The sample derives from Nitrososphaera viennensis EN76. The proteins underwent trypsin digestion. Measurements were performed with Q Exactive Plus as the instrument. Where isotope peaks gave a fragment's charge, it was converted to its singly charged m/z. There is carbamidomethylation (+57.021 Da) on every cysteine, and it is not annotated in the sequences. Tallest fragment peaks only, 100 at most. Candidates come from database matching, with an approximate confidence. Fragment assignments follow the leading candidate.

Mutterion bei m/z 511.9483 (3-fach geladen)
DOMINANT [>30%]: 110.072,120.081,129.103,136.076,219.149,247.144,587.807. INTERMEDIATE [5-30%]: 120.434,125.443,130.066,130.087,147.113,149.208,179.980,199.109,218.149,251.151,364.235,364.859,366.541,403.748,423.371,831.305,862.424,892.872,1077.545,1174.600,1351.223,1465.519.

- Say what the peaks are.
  [(120.081, "imm F"), (129.103, "y1-H2O"), (130.087, "y1-NH3"), (147.113, "y1"), (218.149, "y2"), (219.149, "a2"), (247.144, "b2"), (587.807, "y10++"), (862.424, "y7"), (1077.545, "y9"), (1174.600, "y10")]

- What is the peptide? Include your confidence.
  VFLPSKSEIEWAK
Conf.: confident, 99%
Competing matches: none

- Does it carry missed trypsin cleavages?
  Yes: after K6 (1 in all).

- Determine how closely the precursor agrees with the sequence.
  We calculate m/z 511.9486, so the error is -0.5 ppm.